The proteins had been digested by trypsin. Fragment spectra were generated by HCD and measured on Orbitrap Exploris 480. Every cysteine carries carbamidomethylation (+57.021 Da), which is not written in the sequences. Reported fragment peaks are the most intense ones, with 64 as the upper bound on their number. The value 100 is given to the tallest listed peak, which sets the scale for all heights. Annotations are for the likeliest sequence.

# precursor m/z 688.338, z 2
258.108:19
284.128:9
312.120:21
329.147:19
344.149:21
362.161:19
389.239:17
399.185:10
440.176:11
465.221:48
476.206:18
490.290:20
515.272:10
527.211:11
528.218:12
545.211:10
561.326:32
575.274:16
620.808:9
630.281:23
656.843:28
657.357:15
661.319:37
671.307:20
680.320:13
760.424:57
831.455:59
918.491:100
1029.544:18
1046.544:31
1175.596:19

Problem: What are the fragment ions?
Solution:
258.108	internal-EQ
312.120	b3-H2O
329.147	internal-AEQ
389.239	y3
440.176	b4-H2O
490.290	y4
515.272	y10-NH3++
527.211	b5-H2O
545.211	b5
561.326	y5
760.424	y7
831.455	y8
918.491	y9
1046.544	y10
1175.596	y11

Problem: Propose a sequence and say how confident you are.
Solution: EAEQSAAQATLEK
ID confidence: firm, 99%

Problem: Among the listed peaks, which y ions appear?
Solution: y3, y4, y5, y7, y8, y9, y10 and y11.